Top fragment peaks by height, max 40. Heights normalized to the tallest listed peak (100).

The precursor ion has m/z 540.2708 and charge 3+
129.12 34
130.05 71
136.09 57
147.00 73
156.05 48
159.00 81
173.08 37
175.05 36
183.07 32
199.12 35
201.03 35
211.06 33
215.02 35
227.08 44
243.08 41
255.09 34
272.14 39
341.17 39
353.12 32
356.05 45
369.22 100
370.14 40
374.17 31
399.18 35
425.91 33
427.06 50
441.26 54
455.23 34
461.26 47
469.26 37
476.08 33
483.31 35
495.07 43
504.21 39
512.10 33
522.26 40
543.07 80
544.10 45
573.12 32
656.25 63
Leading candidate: (ac)-VKVY(ph)GPGVAKT(ph)GLK
Posterior probability: 65%
Other candidates: VK(ac)VY(ph)GPGVAKT(ph)GLK (confidence 20%); VKVY(ph)GPGVAK(ac)T(ph)GLK (confidence 10%)
The doubt is over which residue is modified.
From protein: Filamin-A (Flna, Q8BTM8); Position in protein: 772-785; Organism: Mus musculus; Measured neutral mass: 1617.791 Da
Matched peaks (first sequence): 147.00 y1; 341.17 a3; 369.22 b3; 399.18 y7^2; 476.08 y9^2; 504.21 y10^2

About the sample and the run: The material is from Mus musculus. Instrument used: Orbitrap Fusion Lumos. Fragment m/z values are accurate only to about 0.5.